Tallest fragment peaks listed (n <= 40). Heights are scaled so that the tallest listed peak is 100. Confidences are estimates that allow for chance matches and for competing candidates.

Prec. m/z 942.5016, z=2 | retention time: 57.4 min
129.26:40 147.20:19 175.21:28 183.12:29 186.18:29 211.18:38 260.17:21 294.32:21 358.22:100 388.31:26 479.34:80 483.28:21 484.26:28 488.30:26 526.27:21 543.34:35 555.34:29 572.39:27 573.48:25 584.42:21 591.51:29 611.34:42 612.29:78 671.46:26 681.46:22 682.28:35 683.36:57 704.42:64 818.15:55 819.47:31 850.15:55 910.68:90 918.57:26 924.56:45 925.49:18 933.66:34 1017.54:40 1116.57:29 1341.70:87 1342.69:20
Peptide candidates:
1. GKPLM[Oxidation]PQVVVDLGSGGTGR - 99%
Modifications: oxidation on M5; Chemical formula: C80H138N24O26S; Calculated mass: 1882.9935 Da; Explained intensity: 34%; Backbone bonds with an ion: 8 of 18; Precursor neutral mass: 1882.989 Da
Fragment matches: y1 175.21, y8 704.42, y9 819.47, y10 918.57, y11 1017.54, y12 1116.57, y14 1341.70, y14 2+ 671.46, y17 2+ 850.15, b2 186.18, b5 543.34, b5-NH3 526.27, prec-H2O 2+ 933.66, y14 M+1 1342.69

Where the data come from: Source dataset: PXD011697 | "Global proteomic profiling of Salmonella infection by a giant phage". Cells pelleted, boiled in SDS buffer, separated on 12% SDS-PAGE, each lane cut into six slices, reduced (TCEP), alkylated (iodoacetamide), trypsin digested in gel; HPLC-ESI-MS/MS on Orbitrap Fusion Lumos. Experimental condition: organism: Salmonella enterica serovar Typhimurium; material: cells; medium: M9CA medium with glucose. Proteins were cut into peptides with trypsin. These spectra were measured on Orbitrap Fusion Lumos. Fragment m/z values are accurate only to about 0.5.